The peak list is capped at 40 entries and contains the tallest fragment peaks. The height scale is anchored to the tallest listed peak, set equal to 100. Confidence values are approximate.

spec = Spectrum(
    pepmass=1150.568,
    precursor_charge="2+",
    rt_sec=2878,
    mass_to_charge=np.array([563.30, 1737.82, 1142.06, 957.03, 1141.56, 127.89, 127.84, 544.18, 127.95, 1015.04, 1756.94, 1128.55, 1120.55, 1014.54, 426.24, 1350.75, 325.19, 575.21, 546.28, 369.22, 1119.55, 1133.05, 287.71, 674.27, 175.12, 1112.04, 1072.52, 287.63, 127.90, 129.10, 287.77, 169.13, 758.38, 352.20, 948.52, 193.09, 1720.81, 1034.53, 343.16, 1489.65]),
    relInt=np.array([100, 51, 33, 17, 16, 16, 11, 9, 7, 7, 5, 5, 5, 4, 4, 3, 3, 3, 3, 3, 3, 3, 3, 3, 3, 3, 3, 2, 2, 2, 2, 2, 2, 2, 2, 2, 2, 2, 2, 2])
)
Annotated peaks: [(563.30, "y5"), (1737.82, "b15"), (1142.06, "prec-NH3++"), (957.03, "y17++"), (1141.56, "prec-H2O++"), (544.18, "b4"), (1015.04, "y18++ isotope"), (1756.94, "y16"), (1014.54, "y18++"), (426.24, "y4"), (546.28, "y5-NH3"), (369.22, "y3"), (175.12, "y1"), (352.20, "y3-NH3"), (948.52, "y17-NH3++"), (1720.81, "b15-NH3")]
Leading candidate: C[+39.9949]EDRPVVFTHLLTADHGPPR - 40% / anything else - 60%
Observed mass: 2299.121 Da

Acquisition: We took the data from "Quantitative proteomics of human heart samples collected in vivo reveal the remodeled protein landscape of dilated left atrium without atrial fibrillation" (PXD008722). Sample: Homo sapiens. Recorded for this sample: material: right atrium biopsy; clinical group: mitral valve regurgitation; fraction: 12. The peptides result from digestion with trypsin. Spectra were acquired by HCD fragmentation; the instrument was Q Exactive.